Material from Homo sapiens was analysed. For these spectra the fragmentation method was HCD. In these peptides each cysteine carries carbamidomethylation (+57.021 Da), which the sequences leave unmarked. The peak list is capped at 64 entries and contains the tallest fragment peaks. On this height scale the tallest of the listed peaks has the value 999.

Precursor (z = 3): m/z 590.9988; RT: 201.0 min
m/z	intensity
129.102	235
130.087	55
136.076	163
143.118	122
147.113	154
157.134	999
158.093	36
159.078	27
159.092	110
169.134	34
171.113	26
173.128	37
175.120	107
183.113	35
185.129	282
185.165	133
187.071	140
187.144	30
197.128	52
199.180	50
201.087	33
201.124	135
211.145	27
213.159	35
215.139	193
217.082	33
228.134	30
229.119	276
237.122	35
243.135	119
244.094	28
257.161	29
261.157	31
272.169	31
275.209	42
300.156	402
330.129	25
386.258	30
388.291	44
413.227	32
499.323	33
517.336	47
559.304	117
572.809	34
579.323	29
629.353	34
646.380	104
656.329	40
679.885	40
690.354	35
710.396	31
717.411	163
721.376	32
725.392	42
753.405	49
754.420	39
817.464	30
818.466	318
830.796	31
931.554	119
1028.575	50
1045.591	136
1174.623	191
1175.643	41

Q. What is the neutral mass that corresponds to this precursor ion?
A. It comes to 1769.975 Da, via (m/z − 1.00728) × 3.

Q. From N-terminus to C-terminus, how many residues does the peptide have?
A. 16 residues.

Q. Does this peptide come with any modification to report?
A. No modification to report.

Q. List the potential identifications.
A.
#1 AILDALENLTAEELKK (confidence 99%)

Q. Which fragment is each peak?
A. 147.113 = y(1), 275.209 = y(2), 388.291 = y(3), 517.336 = y(4), 646.380 = y(5), 717.411 = y(6), 818.466 = y(7), 931.554 = y(8), 1045.591 = y(9), 1174.623 = y(10), 679.885 = y(12)(2+), 185.129 = b(2), 129.102 = y(1)-H2O, 130.087 = y(1)-NH3, 499.323 = y(4)-H2O, 629.353 = y(5)-NH3, 1028.575 = y(9)-NH3, 157.134 = a(2), 159.078 = internal DA-CO, 187.071 = internal DA, 187.144 = internal LT-CO, 197.128 = internal LT-H2O, 201.087 = internal AE, 201.124 = internal LD-CO, 215.139 = internal LT, 228.134 = internal NL, 229.119 = internal LD, 243.135 = internal LE, 244.094 = internal EN, 300.156 = internal LDA, 330.129 = internal AEE

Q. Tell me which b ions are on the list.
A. b2.

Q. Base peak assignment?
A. The ion observed at m/z 157.134 is a(2). It represents the first 2 residues (AI), charge 1+, minus CO.